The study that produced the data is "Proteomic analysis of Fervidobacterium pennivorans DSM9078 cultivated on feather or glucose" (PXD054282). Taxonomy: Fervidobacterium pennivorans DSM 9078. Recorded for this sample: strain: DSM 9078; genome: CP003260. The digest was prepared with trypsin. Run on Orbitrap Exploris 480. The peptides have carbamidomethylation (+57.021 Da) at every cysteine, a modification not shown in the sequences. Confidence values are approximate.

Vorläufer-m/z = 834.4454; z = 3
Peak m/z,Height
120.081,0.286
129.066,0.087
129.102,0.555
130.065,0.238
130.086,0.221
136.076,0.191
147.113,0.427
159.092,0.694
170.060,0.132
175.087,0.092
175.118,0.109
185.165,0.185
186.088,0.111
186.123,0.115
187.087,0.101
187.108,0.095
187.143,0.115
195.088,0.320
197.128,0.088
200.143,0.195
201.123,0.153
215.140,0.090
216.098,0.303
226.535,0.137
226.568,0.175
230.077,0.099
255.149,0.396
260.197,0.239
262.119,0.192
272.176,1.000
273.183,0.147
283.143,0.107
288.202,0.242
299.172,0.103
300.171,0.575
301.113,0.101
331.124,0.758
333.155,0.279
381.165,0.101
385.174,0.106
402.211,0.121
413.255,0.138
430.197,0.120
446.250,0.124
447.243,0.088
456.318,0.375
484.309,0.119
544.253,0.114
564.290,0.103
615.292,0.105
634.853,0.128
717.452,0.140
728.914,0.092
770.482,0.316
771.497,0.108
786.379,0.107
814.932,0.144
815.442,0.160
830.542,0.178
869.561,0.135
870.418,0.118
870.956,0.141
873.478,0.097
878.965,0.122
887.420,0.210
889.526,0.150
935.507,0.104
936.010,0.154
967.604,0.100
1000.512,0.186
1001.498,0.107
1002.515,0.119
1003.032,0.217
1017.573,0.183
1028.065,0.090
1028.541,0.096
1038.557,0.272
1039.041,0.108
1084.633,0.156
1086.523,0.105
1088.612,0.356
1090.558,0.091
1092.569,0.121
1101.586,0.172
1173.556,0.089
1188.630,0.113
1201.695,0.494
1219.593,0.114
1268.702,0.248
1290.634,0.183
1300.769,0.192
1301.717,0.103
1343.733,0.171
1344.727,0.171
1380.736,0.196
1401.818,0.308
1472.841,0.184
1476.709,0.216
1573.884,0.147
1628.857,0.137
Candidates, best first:
1. WLFNALQGDLGW[+15.9949]SQVGKEPVLK	0.75
Neutral mass: 2500.314 Da
Peaks accounted for:
120.081: imm(F)
129.102: y1-H2O
130.086: y1-NH3
147.113: y1
159.092: imm(W)
260.197: y2
272.176: a2
299.172: NAL internal
300.171: b2
301.113: QGD internal
333.155: FNA internal
447.243: b3
456.318: y4
544.253: b4-NH3
615.292: b5-NH3
634.853: y11-H2O(2+)
728.914: y13(2+)
770.482: y7
814.932: y15(2+)
869.561: y8
873.478: b7
878.965: y16(2+)
935.507: y17(2+)
936.010: y17(2+) iso1
1028.065: y19(2+)
1084.633: y10
1092.569: y20-H2O(2+)
1101.586: y20(2+)
1268.702: y11-H2O
1343.733: y12
1344.727: y12 iso1
1628.857: y15